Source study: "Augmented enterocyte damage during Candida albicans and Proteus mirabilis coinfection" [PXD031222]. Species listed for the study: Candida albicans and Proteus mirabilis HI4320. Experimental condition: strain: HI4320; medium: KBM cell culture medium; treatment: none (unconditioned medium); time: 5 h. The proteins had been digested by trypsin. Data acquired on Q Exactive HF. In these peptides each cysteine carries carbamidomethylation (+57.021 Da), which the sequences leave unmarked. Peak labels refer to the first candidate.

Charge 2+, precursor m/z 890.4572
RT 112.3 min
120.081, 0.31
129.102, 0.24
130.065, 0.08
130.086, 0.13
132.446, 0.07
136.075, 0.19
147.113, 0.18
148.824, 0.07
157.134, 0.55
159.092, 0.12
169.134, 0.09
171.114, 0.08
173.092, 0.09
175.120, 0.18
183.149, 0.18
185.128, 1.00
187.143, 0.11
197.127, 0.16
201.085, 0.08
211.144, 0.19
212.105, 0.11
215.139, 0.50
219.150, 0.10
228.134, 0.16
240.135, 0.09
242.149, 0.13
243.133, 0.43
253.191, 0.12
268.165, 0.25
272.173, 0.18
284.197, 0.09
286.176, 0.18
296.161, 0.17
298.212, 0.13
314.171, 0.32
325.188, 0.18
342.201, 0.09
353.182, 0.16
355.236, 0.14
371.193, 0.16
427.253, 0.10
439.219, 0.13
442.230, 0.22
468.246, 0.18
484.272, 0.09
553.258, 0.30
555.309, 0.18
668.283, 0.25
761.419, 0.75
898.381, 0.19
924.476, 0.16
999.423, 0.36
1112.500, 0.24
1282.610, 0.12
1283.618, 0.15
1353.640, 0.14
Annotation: 147.113 is y1 +K; 439.219 is y3 +YE; 553.258 is y4 +N; 668.283 is y5 +D; 898.381 is y7 +TE; 999.423 is y8 +T; 1112.500 is y9 +L; 1282.610 is y11 +GL; 1353.640 is y12 +A; 185.128 is b2 +LA; 298.212 is b3 +I; 427.253 is b4 +E; 555.309 is b6 +AG; 129.102 is y1-H2O; 130.086 is y1-NH3; 157.134 is a2; 242.149 is internal-AGL; 284.197 is internal-GLL; 296.161 is internal-AIE-H2O; 314.171 is internal-AIE; 371.193 is internal-IEAG; 136.075 is imm(Y); 1283.618 is y11 isotope
Ranked matches:
- LAIEAGLLTTEDNYEK, probability 0.99
Matched intensity: 48%
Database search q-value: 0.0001
From protein: D-serine dehydratase (dsdA, B4EUC4)
Measured neutral mass: 1778.900 Da
Residues the ladder does not order: L1-A2, T10-E11, Y14-E15